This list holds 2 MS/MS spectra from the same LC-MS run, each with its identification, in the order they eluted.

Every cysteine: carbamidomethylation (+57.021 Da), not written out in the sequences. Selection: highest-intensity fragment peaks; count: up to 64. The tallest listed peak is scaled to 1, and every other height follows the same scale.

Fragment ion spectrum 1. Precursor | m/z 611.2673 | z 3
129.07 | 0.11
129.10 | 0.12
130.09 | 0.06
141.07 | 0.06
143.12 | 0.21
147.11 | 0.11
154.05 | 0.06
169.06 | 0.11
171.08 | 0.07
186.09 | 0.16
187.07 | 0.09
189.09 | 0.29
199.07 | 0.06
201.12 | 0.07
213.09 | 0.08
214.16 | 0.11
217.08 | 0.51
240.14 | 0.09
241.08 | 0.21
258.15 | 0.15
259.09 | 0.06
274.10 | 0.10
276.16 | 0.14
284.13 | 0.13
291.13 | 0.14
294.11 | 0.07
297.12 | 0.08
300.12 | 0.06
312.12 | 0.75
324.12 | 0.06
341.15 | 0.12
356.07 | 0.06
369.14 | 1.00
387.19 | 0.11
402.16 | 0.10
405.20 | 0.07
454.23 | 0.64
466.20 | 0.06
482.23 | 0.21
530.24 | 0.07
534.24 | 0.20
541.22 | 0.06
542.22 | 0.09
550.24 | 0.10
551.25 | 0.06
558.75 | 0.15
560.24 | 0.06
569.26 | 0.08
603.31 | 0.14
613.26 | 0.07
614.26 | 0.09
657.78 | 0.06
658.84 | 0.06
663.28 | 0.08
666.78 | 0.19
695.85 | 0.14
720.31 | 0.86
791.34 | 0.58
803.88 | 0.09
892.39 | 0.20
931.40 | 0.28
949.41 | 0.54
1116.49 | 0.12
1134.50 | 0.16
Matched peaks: 147.11 is y(1)+, 276.16 is y(2)+, 405.20 is y(3)+, 534.24 is y(4)+, 663.28 is y(5)+, 720.31 is y(6)+, 791.34 is y(7)+, 892.39 is y(8)+, 949.41 is y(9)+, 1134.50 is y(11)+, 241.08 is b(2)+, 312.12 is b(3)+, 369.14 is b(4)+, 482.23 is b(5)+, 569.26 is b(6)+, 129.10 is y(1)-H2O+, 130.09 is y(1)-NH3+, 258.15 is y(2)-H2O+, 387.19 is y(3)-H2O+, 931.40 is y(9)-H2O+, 466.20 is y(9)-H2O++, 530.24 is y(10)-H2O++, 1116.49 is y(11)-H2O+, 558.75 is y(11)-H2O++, 666.78 is y(13)-H2O++, 294.11 is b(3)-H2O+, 551.25 is b(6)-H2O+, 213.09 is a(2)+, 284.13 is a(3)+, 341.15 is a(4)+, 454.23 is a(5)+, 129.07 is internal AG, 169.06 is internal EG-H2O, 186.09 is internal GQ, 187.07 is internal EG, 189.09 is internal SE-CO, 199.07 is internal SE-H2O, 201.12 is internal IS, 217.08 is internal SE, 259.09 is internal EE, 274.10 is internal SEG, 402.16 is internal SEGQ
Best candidate: (pyro)-QEAGISEGQGTAGEEEEK 0.99

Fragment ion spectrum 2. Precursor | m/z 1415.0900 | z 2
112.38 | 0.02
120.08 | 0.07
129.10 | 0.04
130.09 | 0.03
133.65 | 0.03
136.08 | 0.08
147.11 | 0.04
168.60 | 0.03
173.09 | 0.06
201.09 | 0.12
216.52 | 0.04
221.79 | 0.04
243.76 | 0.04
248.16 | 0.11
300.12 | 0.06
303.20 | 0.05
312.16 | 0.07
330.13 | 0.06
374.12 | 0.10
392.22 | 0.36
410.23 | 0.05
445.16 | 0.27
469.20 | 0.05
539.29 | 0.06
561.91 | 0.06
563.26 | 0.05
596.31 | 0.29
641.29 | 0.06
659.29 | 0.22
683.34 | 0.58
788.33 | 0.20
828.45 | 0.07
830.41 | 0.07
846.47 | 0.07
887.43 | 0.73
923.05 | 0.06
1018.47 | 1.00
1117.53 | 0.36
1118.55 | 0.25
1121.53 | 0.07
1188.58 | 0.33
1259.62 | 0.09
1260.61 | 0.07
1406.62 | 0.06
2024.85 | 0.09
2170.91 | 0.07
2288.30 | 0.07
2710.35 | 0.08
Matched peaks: 147.11 is y(1)+, 248.16 is y(2)+, 392.22 is y(4)+, 539.29 is y(5)+, 596.31 is y(6)+, 683.34 is y(7)+, 830.41 is y(8)+, 887.43 is y(9)+, 1018.47 is y(10)+, 1117.53 is y(11)+, 1188.58 is y(12)+, 1259.62 is y(13)+, 2170.91 is y(20)+, 201.09 is b(2)+, 330.13 is b(3)+, 445.16 is b(4)+, 659.29 is b(6)+, 129.10 is y(1)-H2O+, 130.09 is y(1)-NH3+, 641.29 is b(6)-H2O+, 173.09 is a(2)+, 374.12 is internal EED, 120.08 is imm(F)
Best candidate: AEEDLTFEEDDEM(ox)AAVMGFSGFGSTK 0.99

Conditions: Material from Homo sapiens was analysed. The sample was digested using trypsin. The fragmentation method was HCD.